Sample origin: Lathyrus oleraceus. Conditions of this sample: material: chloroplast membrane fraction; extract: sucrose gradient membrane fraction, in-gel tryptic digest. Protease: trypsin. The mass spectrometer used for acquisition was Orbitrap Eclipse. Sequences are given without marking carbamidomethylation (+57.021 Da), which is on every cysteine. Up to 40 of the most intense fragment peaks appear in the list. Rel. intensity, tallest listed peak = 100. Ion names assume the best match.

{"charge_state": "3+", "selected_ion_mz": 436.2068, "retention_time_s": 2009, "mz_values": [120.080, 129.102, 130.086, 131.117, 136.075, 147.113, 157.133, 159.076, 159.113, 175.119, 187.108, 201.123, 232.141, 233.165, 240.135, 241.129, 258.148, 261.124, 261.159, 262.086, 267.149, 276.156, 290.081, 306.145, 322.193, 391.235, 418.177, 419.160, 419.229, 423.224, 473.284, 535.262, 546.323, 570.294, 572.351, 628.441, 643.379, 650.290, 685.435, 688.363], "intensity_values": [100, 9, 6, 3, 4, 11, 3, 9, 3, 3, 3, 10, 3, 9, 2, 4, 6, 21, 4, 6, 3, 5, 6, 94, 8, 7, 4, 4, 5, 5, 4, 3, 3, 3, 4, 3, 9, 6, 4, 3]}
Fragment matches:
- 120.080: immonium F
- 129.102: y1-H2O
- 130.086: y1-NH3
- 136.075: immonium Y
- 147.113: y1
- 241.129: b2-NH3
- 258.148: y2-H2O
- 276.156: y2
- 423.224: y3
- 535.262: b4
- 570.294: y4
- 650.290: b5
Suggested sequence: TRYNDSFFEK
Posterior probability: 0.99
Other candidates: none
PTMs: none
Elemental formula: C59H83N15O19
Calculated monoisotopic mass: 1305.5990 Da
Precursor mass error: -0.3 ppm
Explained intensity: 40%
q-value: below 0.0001
Protein: Beta-carotene isomerase D27-like C-terminal domain-containing protein (KIW84_053164, A0A9D4WPP9)
Position in protein: 45-54
Neutral mass: 1305.599 Da